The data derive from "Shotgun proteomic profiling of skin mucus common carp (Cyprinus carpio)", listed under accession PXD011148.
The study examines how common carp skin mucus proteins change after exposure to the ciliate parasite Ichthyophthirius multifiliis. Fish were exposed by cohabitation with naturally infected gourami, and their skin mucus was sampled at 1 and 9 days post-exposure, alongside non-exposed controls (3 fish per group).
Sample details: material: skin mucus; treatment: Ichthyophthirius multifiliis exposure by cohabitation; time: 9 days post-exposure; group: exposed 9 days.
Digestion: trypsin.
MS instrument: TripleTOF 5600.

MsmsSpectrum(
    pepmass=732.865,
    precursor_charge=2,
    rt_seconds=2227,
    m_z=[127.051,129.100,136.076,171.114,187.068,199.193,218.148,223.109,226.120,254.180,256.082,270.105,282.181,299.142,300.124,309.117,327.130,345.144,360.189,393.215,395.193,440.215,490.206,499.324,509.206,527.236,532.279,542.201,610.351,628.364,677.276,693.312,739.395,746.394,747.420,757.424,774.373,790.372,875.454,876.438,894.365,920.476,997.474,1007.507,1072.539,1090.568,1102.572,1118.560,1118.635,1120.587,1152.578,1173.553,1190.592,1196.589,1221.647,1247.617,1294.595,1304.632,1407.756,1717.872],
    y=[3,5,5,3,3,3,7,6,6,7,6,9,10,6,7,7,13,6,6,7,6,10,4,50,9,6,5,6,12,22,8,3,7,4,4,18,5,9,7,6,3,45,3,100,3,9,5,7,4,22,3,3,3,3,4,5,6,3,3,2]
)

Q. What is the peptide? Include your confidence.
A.
1. GDATLSYEEPAIAK, 99%

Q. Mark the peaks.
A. 136.076 [imm(Y)], 218.148 [y2], 282.181 [internal PAI], 327.130 [b4-18], 345.144 [b4], 440.215 [b5-18], 499.324 [y5], 527.236 [b6-18], 610.351 [y6-18], 628.364 [y6], 739.395 [y7-18], 757.424 [y7], 920.476 [y8], 1007.507 [y9], 1102.572 [y10-18], 1120.587 [y10], 1221.647 [y11]

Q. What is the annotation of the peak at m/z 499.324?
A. The ion y5 accounts for m/z 499.324: the last 5 residues (PAIAK), charge 1+.

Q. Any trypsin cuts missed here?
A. No missed cleavages.

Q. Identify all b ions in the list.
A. b4.